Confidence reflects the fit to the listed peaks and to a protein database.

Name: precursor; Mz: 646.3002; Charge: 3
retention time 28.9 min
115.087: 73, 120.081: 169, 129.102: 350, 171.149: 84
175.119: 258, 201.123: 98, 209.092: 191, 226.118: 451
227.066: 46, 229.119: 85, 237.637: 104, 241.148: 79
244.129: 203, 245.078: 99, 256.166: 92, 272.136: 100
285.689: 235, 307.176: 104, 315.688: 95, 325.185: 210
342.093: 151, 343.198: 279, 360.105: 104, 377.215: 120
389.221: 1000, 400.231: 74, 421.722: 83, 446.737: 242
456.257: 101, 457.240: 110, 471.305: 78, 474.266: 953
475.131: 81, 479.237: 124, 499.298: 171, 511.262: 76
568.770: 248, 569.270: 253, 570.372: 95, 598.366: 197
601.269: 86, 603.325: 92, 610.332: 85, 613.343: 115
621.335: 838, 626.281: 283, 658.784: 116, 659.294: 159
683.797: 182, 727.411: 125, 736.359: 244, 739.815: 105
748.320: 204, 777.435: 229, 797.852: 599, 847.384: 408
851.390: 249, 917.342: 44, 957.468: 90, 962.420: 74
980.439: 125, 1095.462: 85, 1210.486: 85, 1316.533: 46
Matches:
  RDKVVEDDEDDFPTTR [99%]
Explained intensity: 50%
Bond coverage: 13 of 15
Protein match: Ceramide transfer protein (CERT1, Q9Y5P4)
Residues: 196-211
Protein's organism: Homo sapiens
Precursor neutral mass: 1935.879 Da
Residues whose order the peaks leave open: R1-D2
Peak labels:
115.087: 73 = ?, 120.081: 169 = imm F, 129.102: 350 = ?, 171.149: 84 = ?
175.119: 258 = y1, 201.123: 98 = internal VE-CO, 209.092: 191 = ?, 226.118: 451 = ?
227.066: 46 = internal ED-H2O, 229.119: 85 = internal VE, 237.637: 104 = y4++, 241.148: 79 = b4-H2O++
244.129: 203 = internal DK, 245.078: 99 = internal ED, 256.166: 92 = ?, 272.136: 100 = b2
285.689: 235 = ?, 307.176: 104 = ?, 315.688: 95 = ?, 325.185: 210 = ?
342.093: 151 = internal EDD-H2O, 343.198: 279 = internal DKV, 360.105: 104 = internal EDD, 377.215: 120 = y3
389.221: 1000 = ?, 400.231: 74 = b3, 421.722: 83 = b7++, 446.737: 242 = ?
456.257: 101 = y4-H2O, 457.240: 110 = y4-NH3, 471.305: 78 = a4, 474.266: 953 = y4
475.131: 81 = internal DDED, 479.237: 124 = b8++, 499.298: 171 = b4, 511.262: 76 = ?
568.770: 248 = ?, 569.270: 253 = ?, 570.372: 95 = a5, 598.366: 197 = b5
601.269: 86 = b10++, 603.325: 92 = y5-H2O, 610.332: 85 = ?, 613.343: 115 = ?
621.335: 838 = y5, 626.281: 283 = ?, 658.784: 116 = b11++, 659.294: 159 = ?
683.797: 182 = ?, 727.411: 125 = b6, 736.359: 244 = y6, 739.815: 105 = ?
748.320: 204 = ?, 777.435: 229 = ?, 797.852: 599 = ?, 847.384: 408 = ?
851.390: 249 = y7, 917.342: 44 = ?, 957.468: 90 = b8, 962.420: 74 = y8-H2O
980.439: 125 = y8, 1095.462: 85 = y9, 1210.486: 85 = y10, 1316.533: 46 = ?

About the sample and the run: The sample was sourced from Homo sapiens. How were the ions fragmented? By HCD.